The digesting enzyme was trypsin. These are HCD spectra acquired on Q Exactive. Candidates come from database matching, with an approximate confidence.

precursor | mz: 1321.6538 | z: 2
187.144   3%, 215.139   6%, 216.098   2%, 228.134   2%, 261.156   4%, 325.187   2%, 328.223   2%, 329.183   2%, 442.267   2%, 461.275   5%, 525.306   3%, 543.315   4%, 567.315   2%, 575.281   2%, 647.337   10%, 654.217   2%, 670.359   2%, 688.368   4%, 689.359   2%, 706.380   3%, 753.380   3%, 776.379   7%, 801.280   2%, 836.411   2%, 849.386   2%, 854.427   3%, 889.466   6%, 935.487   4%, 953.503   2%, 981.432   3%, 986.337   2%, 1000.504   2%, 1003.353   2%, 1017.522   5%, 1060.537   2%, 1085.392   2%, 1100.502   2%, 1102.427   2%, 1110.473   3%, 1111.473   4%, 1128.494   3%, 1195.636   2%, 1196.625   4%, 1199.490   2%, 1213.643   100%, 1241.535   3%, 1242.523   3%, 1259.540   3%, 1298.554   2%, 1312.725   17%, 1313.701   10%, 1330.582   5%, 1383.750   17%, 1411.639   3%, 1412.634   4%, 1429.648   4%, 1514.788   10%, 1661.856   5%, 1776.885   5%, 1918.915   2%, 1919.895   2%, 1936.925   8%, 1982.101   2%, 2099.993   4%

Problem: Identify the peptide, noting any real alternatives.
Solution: TLINTYC(+57.02)DFMAVPVQLEGETVNK
Certainty: 99%

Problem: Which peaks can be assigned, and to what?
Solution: 187.144: a2, 215.139: b2, 216.098: internal NT, 228.134: internal IN, 261.156: y2, 325.187: internal PVQ, 328.223: b3, 329.183: internal INT, 442.267: b4, 461.275: y4, 525.306: b5-H2O, 543.315: b5, 567.315: internal PVQLE, 647.337: y6, 688.368: b6-H2O, 706.380: b6, 776.379: y7, 849.386: b7-NH3, 889.466: y8, 981.432: b8, 1000.504: y9-NH3, 1017.522: y9, 1100.502: a9, 1111.473: b9-NH3, 1128.494: b9, 1195.636: y11-H2O, 1196.625: y11-NH3, 1213.643: y11, 1241.535: b10-H2O, 1242.523: b10-NH3, 1259.540: b10, 1330.582: b11, 1383.750: y13, 1411.639: b12-H2O, 1412.634: b12-NH3, 1429.648: b12, 1514.788: y14, 1661.856: y15, 1776.885: y16, 1918.915: y17-H2O, 1919.895: y17-NH3, 1936.925: y17, 2099.993: y18

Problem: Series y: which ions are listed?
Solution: y2, y4, y6, y7, y8, y9, y11, y13, y14, y15, y16, y17 and y18.

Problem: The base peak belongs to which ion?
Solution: What appears at m/z 1213.643 is y11, namely the last 11 residues (PVQLEGETVNK), charge 1+.

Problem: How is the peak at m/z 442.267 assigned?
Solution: The ion observed at m/z 442.267 is b4. It represents the first 4 residues (TLIN), charge 1+.